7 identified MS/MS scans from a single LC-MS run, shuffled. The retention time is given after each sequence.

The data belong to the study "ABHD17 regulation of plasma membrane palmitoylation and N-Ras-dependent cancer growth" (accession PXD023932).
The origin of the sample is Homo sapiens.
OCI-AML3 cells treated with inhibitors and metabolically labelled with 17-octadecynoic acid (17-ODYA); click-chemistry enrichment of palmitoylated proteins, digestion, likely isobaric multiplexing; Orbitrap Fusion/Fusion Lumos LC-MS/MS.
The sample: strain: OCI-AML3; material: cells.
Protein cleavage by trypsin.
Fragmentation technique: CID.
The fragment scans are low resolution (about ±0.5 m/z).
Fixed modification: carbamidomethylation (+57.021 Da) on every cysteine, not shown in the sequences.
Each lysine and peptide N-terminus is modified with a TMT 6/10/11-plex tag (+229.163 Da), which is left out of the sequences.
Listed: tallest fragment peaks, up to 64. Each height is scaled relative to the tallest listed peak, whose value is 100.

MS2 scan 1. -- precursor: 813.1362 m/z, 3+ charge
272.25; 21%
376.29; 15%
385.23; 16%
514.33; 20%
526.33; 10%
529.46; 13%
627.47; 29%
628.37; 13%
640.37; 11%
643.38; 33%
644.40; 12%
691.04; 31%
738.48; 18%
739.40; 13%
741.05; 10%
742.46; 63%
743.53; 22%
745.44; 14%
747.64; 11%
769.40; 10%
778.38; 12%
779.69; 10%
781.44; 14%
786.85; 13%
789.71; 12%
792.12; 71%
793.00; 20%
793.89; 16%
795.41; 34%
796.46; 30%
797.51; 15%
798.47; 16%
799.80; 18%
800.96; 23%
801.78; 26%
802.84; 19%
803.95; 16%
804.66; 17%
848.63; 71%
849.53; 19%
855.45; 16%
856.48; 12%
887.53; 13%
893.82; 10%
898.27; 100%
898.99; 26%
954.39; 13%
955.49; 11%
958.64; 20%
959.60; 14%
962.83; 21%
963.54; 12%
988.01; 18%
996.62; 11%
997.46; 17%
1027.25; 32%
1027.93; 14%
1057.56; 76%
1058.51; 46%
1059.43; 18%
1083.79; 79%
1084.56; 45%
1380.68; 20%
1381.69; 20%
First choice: NVLAPYAVPSELVLVEEIPR
Certainty: secure
Peak annotations:
272.25; 21% <y2>
376.29; 15% <?>
385.23; 16% <y3>
514.33; 20% <y4>
526.33; 10% <?>
529.46; 13% <?>
627.47; 29% <b4>
628.37; 13% <b4 iso1>
640.37; 11% <?>
643.38; 33% <y5>
644.40; 12% <y5 iso1>
691.04; 31% <y12^2>
738.48; 18% <?>
739.40; 13% <?>
741.05; 10% <?>
742.46; 63% <y6>
743.53; 22% <y6 iso1>
745.44; 14% <?>
747.64; 11% <?>
769.40; 10% <?>
778.38; 12% <?>
779.69; 10% <?>
781.44; 14% <?>
786.85; 13% <?>
789.71; 12% <?>
792.12; 71% <b13^2>
793.00; 20% <?>
793.89; 16% <?>
795.41; 34% <?>
796.46; 30% <?>
797.51; 15% <?>
798.47; 16% <?>
799.80; 18% <?>
800.96; 23% <?>
801.78; 26% <?>
802.84; 19% <?>
803.95; 16% <?>
804.66; 17% <?>
848.63; 71% <b14^2>
849.53; 19% <?>
855.45; 16% <y7>
856.48; 12% <?>
887.53; 13% <b6>
893.82; 10% <?>
898.27; 100% <b15^2>
898.99; 26% <?>
954.39; 13% <?>
955.49; 11% <?>
958.64; 20% <b7>
959.60; 14% <b7 iso1>
962.83; 21% <b16^2>
963.54; 12% <?>
988.01; 18% <?>
996.62; 11% <?>
997.46; 17% <?>
1027.25; 32% <b17^2>
1027.93; 14% <?>
1057.56; 76% <b8>
1058.51; 46% <b8 iso1>
1059.43; 18% <?>
1083.79; 79% <b18^2>
1084.56; 45% <?>
1380.68; 20% <y12>
1381.69; 20% <y12 iso1>
Recorded at 162.8 min

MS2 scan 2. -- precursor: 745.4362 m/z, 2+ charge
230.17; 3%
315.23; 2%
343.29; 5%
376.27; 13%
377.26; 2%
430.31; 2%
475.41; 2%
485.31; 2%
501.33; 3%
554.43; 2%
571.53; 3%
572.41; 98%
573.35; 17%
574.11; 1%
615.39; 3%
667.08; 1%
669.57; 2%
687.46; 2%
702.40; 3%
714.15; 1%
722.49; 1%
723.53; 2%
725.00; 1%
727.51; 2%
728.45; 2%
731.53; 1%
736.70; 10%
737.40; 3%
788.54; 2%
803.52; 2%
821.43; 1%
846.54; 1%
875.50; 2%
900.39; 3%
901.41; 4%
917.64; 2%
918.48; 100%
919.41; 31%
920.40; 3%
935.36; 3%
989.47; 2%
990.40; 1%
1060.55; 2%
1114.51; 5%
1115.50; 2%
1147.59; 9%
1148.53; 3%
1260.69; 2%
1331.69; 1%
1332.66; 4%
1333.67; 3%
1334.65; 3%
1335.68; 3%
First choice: ISANSTDPVK
Certainty: secure
Peak annotations:
230.17; 3% <?>
315.23; 2% <a1>
343.29; 5% <b1>
376.27; 13% <y1>
377.26; 2% <y1 iso1>
430.31; 2% <b2>
475.41; 2% <?>
485.31; 2% <?>
501.33; 3% <b3>
554.43; 2% <?>
571.53; 3% <?>
572.41; 98% <y3>
573.35; 17% <y3 iso1>
574.11; 1% <?>
615.39; 3% <b4>
667.08; 1% <?>
669.57; 2% <?>
687.46; 2% <y4>
702.40; 3% <b5>
714.15; 1% <?>
722.49; 1% <?>
723.53; 2% <?>
725.00; 1% <?>
727.51; 2% <?>
728.45; 2% <?>
731.53; 1% <?>
736.70; 10% <prec-H2O^2>
737.40; 3% <?>
788.54; 2% <?>
803.52; 2% <b6>
821.43; 1% <?>
846.54; 1% <?>
875.50; 2% <y6>
900.39; 3% <b7-H2O>
901.41; 4% <b7-NH3>
917.64; 2% <?>
918.48; 100% <b7>
919.41; 31% <b7 iso1>
920.40; 3% <?>
935.36; 3% <?>
989.47; 2% <y7>
990.40; 1% <y7 iso1>
1060.55; 2% <?>
1114.51; 5% <b9>
1115.50; 2% <b9 iso1>
1147.59; 9% <y9>
1148.53; 3% <y9 iso1>
1260.69; 2% <?>
1331.69; 1% <?>
1332.66; 4% <?>
1333.67; 3% <?>
1334.65; 3% <?>
1335.68; 3% <?>
Recorded at 80.9 min

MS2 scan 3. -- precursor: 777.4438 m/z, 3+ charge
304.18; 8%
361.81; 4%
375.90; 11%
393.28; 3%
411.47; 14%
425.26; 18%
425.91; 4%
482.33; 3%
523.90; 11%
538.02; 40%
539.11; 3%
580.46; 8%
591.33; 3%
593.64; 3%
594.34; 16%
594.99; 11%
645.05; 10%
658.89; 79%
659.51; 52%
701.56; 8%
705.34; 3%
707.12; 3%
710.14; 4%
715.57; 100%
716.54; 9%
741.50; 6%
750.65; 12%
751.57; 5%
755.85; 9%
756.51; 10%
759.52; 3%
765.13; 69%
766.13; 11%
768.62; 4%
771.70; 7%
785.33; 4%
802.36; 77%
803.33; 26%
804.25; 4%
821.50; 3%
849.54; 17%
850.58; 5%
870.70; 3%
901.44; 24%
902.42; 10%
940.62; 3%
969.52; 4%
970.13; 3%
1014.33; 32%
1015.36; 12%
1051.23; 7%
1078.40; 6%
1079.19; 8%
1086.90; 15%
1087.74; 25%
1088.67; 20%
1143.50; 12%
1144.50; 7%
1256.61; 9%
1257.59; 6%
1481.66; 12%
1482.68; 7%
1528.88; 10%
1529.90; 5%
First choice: YKVPQLEIVPNSAEER
Certainty: secure
Peak annotations:
304.18; 8% <y2>
361.81; 4% <?>
375.90; 11% <b2^2>
393.28; 3% <b1>
411.47; 14% <?>
425.26; 18% <b3^2>
425.91; 4% <?>
482.33; 3% <?>
523.90; 11% <?>
538.02; 40% <b5^2>
539.11; 3% <?>
580.46; 8% <?>
591.33; 3% <y5>
593.64; 3% <?>
594.34; 16% <b6^2>
594.99; 11% <?>
645.05; 10% <?>
658.89; 79% <b7^2>
659.51; 52% <?>
701.56; 8% <?>
705.34; 3% <y6>
707.12; 3% <?>
710.14; 4% <?>
715.57; 100% <b8^2>
716.54; 9% <?>
741.50; 6% <y13^2>
750.65; 12% <b2>
751.57; 5% <b2 iso1>
755.85; 9% <?>
756.51; 10% <?>
759.52; 3% <?>
765.13; 69% <b9^2>
766.13; 11% <?>
768.62; 4% <?>
771.70; 7% <prec-H2O^3>
785.33; 4% <y7-NH3>
802.36; 77% <y7>
803.33; 26% <y7 iso1>
804.25; 4% <?>
821.50; 3% <a3>
849.54; 17% <b3>
850.58; 5% <b3 iso1>
870.70; 3% <b11^2>
901.44; 24% <y8>
902.42; 10% <y8 iso1>
940.62; 3% <b13-H2O^2>
969.52; 4% <y15^2>
970.13; 3% <?>
1014.33; 32% <b14^2 or y9>
1015.36; 12% <?>
1051.23; 7% <?>
1078.40; 6% <?>
1079.19; 8% <?>
1086.90; 15% <?>
1087.74; 25% <?>
1088.67; 20% <?>
1143.50; 12% <y10>
1144.50; 7% <y10 iso1>
1256.61; 9% <y11>
1257.59; 6% <y11 iso1>
1481.66; 12% <y13>
1482.68; 7% <y13 iso1>
1528.88; 10% <b9>
1529.90; 5% <b9 iso1>
Recorded at 111.0 min

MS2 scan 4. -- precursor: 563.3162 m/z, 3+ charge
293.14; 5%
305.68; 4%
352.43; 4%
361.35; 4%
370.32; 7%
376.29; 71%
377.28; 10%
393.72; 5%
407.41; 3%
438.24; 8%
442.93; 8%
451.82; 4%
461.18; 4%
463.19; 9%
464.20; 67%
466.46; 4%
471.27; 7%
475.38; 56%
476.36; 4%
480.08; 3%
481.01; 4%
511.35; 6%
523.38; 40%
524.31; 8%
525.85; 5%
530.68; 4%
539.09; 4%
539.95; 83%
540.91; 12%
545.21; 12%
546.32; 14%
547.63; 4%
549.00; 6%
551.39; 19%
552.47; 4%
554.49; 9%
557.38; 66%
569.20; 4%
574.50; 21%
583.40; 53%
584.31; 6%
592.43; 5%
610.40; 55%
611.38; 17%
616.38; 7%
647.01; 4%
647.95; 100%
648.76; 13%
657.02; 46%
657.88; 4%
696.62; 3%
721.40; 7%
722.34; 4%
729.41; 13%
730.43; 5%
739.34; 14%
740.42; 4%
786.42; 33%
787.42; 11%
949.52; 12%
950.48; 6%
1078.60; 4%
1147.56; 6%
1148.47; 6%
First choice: SLGELGYESFK
Certainty: secure
Peak annotations:
293.14; 5% <?>
305.68; 4% <y3^2>
352.43; 4% <?>
361.35; 4% <?>
370.32; 7% <y4^2>
376.29; 71% <y1>
377.28; 10% <y1 iso1>
393.72; 5% <b6^2>
407.41; 3% <?>
438.24; 8% <?>
442.93; 8% <?>
451.82; 4% <y5^2>
461.18; 4% <?>
463.19; 9% <?>
464.20; 67% <?>
466.46; 4% <?>
471.27; 7% <?>
475.38; 56% <b7^2>
476.36; 4% <?>
480.08; 3% <?>
481.01; 4% <?>
511.35; 6% <?>
523.38; 40% <y2>
524.31; 8% <y2 iso1>
525.85; 5% <?>
530.68; 4% <?>
539.09; 4% <?>
539.95; 83% <b8^2>
540.91; 12% <?>
545.21; 12% <?>
546.32; 14% <?>
547.63; 4% <?>
549.00; 6% <?>
551.39; 19% <?>
552.47; 4% <?>
554.49; 9% <?>
557.38; 66% <prec-H2O^3>
569.20; 4% <?>
574.50; 21% <b9-H2O^2>
583.40; 53% <b9^2>
584.31; 6% <?>
592.43; 5% <?>
610.40; 55% <y3>
611.38; 17% <y3 iso1>
616.38; 7% <b4>
647.01; 4% <?>
647.95; 100% <b10-H2O^2>
648.76; 13% <?>
657.02; 46% <b10^2>
657.88; 4% <?>
696.62; 3% <?>
721.40; 7% <y4-H2O>
722.34; 4% <y4-H2O iso1>
729.41; 13% <b5>
730.43; 5% <b5 iso1>
739.34; 14% <y4>
740.42; 4% <y4 iso1>
786.42; 33% <b6>
787.42; 11% <b6 iso1>
949.52; 12% <b7>
950.48; 6% <b7 iso1>
1078.60; 4% <b8>
1147.56; 6% <b9-H2O>
1148.47; 6% <?>
Recorded at 117.9 min

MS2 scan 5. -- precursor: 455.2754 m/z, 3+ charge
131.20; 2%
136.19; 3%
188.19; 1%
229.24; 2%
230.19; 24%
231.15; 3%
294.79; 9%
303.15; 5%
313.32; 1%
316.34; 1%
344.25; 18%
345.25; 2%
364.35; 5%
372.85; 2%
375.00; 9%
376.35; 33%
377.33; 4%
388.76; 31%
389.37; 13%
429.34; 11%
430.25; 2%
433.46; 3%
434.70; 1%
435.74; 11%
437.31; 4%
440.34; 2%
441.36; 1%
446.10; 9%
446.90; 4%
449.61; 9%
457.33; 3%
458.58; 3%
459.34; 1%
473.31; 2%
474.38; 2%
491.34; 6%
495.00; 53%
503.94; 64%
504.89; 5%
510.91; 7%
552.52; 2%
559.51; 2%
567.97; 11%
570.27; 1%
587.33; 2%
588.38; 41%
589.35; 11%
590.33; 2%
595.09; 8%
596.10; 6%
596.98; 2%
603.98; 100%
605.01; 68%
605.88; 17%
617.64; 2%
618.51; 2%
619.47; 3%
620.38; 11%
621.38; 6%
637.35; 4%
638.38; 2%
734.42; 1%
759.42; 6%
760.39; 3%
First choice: NIYRPDK
Certainty: secure
Peak annotations:
131.20; 2% <?>
136.19; 3% <imm. Y>
188.19; 1% <?>
229.24; 2% <?>
230.19; 24% <?>
231.15; 3% <?>
294.79; 9% <y3^2>
303.15; 5% <?>
313.32; 1% <?>
316.34; 1% <?>
344.25; 18% <b1>
345.25; 2% <?>
364.35; 5% <?>
372.85; 2% <y4^2>
375.00; 9% <?>
376.35; 33% <y1>
377.33; 4% <y1 iso1>
388.76; 31% <b4^2>
389.37; 13% <?>
429.34; 11% <a2>
430.25; 2% <?>
433.46; 3% <?>
434.70; 1% <?>
435.74; 11% <?>
437.31; 4% <b5^2>
440.34; 2% <b2-NH3>
441.36; 1% <?>
446.10; 9% <?>
446.90; 4% <?>
449.61; 9% <prec-H2O^3>
457.33; 3% <b2>
458.58; 3% <?>
459.34; 1% <?>
473.31; 2% <?>
474.38; 2% <y2-NH3>
491.34; 6% <y2>
495.00; 53% <b6^2>
503.94; 64% <?>
504.89; 5% <?>
510.91; 7% <y6^2>
552.52; 2% <?>
559.51; 2% <?>
567.97; 11% <?>
570.27; 1% <?>
587.33; 2% <?>
588.38; 41% <y3>
589.35; 11% <y3 iso1>
590.33; 2% <?>
595.09; 8% <?>
596.10; 6% <?>
596.98; 2% <?>
603.98; 100% <?>
605.01; 68% <?>
605.88; 17% <?>
617.64; 2% <?>
618.51; 2% <?>
619.47; 3% <?>
620.38; 11% <b3>
621.38; 6% <b3 iso1>
637.35; 4% <?>
638.38; 2% <?>
734.42; 1% <?>
759.42; 6% <b4-NH3>
760.39; 3% <b4-NH3 iso1>
Recorded at 66.1 min

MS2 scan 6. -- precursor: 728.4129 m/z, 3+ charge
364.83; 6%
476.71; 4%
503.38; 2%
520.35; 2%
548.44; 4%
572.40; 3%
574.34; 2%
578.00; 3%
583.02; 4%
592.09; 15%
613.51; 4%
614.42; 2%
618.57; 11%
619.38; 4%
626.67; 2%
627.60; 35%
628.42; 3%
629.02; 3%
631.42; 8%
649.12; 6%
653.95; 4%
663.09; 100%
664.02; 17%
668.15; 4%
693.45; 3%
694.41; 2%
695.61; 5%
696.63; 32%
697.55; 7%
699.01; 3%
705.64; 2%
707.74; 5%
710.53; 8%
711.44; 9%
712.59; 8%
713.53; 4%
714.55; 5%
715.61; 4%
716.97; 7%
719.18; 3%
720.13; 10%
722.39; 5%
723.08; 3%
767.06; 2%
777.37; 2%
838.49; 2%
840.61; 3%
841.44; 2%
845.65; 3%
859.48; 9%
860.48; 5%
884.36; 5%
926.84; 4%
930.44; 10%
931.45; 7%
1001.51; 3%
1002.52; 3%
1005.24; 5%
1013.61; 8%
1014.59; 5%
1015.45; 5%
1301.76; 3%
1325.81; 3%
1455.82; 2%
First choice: LREPLLSGSAAMPGASLQR
Certainty: secure
Peak annotations:
364.83; 6% <?>
476.71; 4% <?>
503.38; 2% <y4>
520.35; 2% <?>
548.44; 4% <?>
572.40; 3% <?>
574.34; 2% <y5>
578.00; 3% <?>
583.02; 4% <?>
592.09; 15% <b9^2>
613.51; 4% <?>
614.42; 2% <?>
618.57; 11% <b10-H2O^2>
619.38; 4% <?>
626.67; 2% <?>
627.60; 35% <b10^2>
628.42; 3% <?>
629.02; 3% <?>
631.42; 8% <y6>
649.12; 6% <?>
653.95; 4% <?>
663.09; 100% <b11^2>
664.02; 17% <?>
668.15; 4% <?>
693.45; 3% <?>
694.41; 2% <?>
695.61; 5% <?>
696.63; 32% <?>
697.55; 7% <?>
699.01; 3% <?>
705.64; 2% <?>
707.74; 5% <?>
710.53; 8% <y7-H2O>
711.44; 9% <y7-NH3>
712.59; 8% <?>
713.53; 4% <?>
714.55; 5% <?>
715.61; 4% <?>
716.97; 7% <?>
719.18; 3% <?>
720.13; 10% <?>
722.39; 5% <?>
723.08; 3% <?>
767.06; 2% <?>
777.37; 2% <?>
838.49; 2% <b5>
840.61; 3% <?>
841.44; 2% <?>
845.65; 3% <?>
859.48; 9% <y8>
860.48; 5% <y8 iso1>
884.36; 5% <?>
926.84; 4% <?>
930.44; 10% <y9>
931.45; 7% <y9 iso1>
1001.51; 3% <y10>
1002.52; 3% <?>
1005.24; 5% <b18^2>
1013.61; 8% <?>
1014.59; 5% <?>
1015.45; 5% <?>
1301.76; 3% <?>
1325.81; 3% <?>
1455.82; 2% <b12>
Recorded at 110.1 min

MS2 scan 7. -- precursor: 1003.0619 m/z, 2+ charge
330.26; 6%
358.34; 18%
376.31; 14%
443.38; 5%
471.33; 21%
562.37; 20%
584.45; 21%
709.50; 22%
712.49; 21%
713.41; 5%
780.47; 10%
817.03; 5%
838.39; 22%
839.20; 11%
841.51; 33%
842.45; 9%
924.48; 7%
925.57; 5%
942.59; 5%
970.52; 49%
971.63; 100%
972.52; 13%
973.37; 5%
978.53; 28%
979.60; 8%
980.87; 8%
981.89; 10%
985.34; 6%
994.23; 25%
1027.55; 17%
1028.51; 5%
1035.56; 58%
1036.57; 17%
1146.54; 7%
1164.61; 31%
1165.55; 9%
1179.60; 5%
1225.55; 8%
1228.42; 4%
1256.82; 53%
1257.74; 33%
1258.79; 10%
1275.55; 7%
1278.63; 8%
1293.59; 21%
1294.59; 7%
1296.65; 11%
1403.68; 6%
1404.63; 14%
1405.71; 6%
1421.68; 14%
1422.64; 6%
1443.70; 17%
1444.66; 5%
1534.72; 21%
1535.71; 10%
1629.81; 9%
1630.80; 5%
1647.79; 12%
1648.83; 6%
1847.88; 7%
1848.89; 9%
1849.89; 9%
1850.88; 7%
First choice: QILQEEGPTAFWK
Certainty: secure
Peak annotations:
330.26; 6% <a1>
358.34; 18% <b1 or y1-H2O>
376.31; 14% <y1>
443.38; 5% <a2>
471.33; 21% <b2>
562.37; 20% <y2>
584.45; 21% <b3>
709.50; 22% <y3>
712.49; 21% <b4>
713.41; 5% <b4 iso1>
780.47; 10% <y4>
817.03; 5% <?>
838.39; 22% <?>
839.20; 11% <?>
841.51; 33% <b5>
842.45; 9% <b5 iso1>
924.48; 7% <?>
925.57; 5% <?>
942.59; 5% <a6>
970.52; 49% <b6>
971.63; 100% <?>
972.52; 13% <?>
973.37; 5% <?>
978.53; 28% <y6>
979.60; 8% <y6 iso1>
980.87; 8% <?>
981.89; 10% <?>
985.34; 6% <?>
994.23; 25% <prec-H2O^2>
1027.55; 17% <b7>
1028.51; 5% <b7 iso1>
1035.56; 58% <y7>
1036.57; 17% <y7 iso1>
1146.54; 7% <y8-H2O>
1164.61; 31% <y8>
1165.55; 9% <y8 iso1>
1179.60; 5% <?>
1225.55; 8% <b9>
1228.42; 4% <?>
1256.82; 53% <?>
1257.74; 33% <?>
1258.79; 10% <?>
1275.55; 7% <y9-H2O>
1278.63; 8% <b10-H2O>
1293.59; 21% <y9>
1294.59; 7% <y9 iso1>
1296.65; 11% <b10>
1403.68; 6% <y10-H2O>
1404.63; 14% <y10-NH3>
1405.71; 6% <y10-NH3 iso1>
1421.68; 14% <y10>
1422.64; 6% <y10 iso1>
1443.70; 17% <b11>
1444.66; 5% <b11 iso1>
1534.72; 21% <y11>
1535.71; 10% <y11 iso1>
1629.81; 9% <b12>
1630.80; 5% <?>
1647.79; 12% <y12>
1648.83; 6% <y12 iso1>
1847.88; 7% <?>
1848.89; 9% <?>
1849.89; 9% <?>
1850.88; 7% <?>
Recorded at 131.2 min